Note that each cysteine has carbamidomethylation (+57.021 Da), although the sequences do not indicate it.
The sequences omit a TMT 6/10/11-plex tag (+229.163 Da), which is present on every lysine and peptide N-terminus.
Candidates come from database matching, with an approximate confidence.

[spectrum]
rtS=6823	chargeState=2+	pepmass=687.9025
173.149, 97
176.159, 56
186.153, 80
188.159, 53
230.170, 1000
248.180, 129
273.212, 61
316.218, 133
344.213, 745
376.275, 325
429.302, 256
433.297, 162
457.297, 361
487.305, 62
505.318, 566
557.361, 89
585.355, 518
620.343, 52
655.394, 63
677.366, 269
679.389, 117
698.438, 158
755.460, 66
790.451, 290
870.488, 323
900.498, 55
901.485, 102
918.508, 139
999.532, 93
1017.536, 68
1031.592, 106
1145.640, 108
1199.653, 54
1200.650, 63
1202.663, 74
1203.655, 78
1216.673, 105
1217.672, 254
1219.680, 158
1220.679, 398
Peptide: NIQLGDEK
ID confidence: firm
Precursor mass error: -1.1 ppm
Neutral mass: 1373.790 Da
Fragment assignments: 376.275 y1 +K | 505.318 y2 +E | 620.343 y3 +D | 677.366 y4 +G | 790.451 y5 +L | 918.508 y6 +Q | 1031.592 y7 +I | 344.213 b1 +N | 457.297 b2 +I | 585.355 b3 +Q | 698.438 b4 +L | 755.460 b5 +G | 870.488 b6 +D | 999.532 b7 +E | 487.305 y2-H2O | 900.498 y6-H2O | 901.485 y6-NH3 | 316.218 a1 | 429.302 a2 | 557.361 a3 | 679.389 prec-NH3++ | 230.170 whole tag

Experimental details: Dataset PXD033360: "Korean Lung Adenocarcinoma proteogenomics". The sample is from Homo sapiens. Experimental condition: material: lung tissue; clinical group: never-smoker lung adenocarcinoma without EGFR or ALK alteration; extract: tryptic peptides, high-pH reversed-phase fraction, global proteome; fraction: 10. The proteins underwent trypsin digestion. Fragmentation by HCD; spectra measured on Q Exactive.